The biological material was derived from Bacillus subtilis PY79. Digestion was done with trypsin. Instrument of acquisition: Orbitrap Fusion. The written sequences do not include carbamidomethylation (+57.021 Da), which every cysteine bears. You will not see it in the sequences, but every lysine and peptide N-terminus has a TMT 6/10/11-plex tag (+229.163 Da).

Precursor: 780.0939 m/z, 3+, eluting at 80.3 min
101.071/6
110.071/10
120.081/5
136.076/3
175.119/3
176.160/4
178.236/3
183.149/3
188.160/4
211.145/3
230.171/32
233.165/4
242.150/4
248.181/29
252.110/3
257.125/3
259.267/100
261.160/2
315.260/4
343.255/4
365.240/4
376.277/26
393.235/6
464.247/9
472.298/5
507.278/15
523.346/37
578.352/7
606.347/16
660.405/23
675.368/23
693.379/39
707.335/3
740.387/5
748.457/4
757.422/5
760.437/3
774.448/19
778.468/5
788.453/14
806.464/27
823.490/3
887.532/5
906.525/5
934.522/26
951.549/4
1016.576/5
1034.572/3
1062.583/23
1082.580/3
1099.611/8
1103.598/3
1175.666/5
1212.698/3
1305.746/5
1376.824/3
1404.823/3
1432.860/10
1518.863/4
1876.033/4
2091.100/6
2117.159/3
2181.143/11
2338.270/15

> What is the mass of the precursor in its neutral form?
2337.260 Da; that is (m/z − 1.00728) times 3.

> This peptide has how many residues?
Number of residues: 15.

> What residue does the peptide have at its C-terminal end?
Lysine, K.

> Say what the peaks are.
376.277 → y_1
523.346 → y_2
660.405 → y_3
774.448 → y_4
887.532 → y_5
1016.576 → y_6
393.235 → b_1
507.278 → b_2
606.347 → b_3
693.379 → b_4
806.464 → b_5
934.522 → b_6
1062.583 → b_7
1175.666 → b_8
757.422 → y_4-NH3
1099.611 → y_7-CH4SO
1212.698 → y_8-CH4SO
675.368 → b_4-H2O
788.453 → b_5-H2O
365.240 → a_1
578.352 → a_3
778.468 → a_5
906.525 → a_6
2338.270 → precursor
242.150 → int LQ
252.110 → int NH
257.125 → int QQ
101.071 → Imm-Q
110.071 → Imm-H
120.081 → Imm-F
136.076 → Imm-Y
230.171 → tag ion

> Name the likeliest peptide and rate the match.
1) YNVSLQQLM[Oxidation]ELNHFK - 99%

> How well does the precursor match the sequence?
The theoretical value, m/z 780.0925, yields a relative error of +1.8 ppm.

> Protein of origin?
Spore protein YkvP (ykvP, O31681), residues 360 to 374.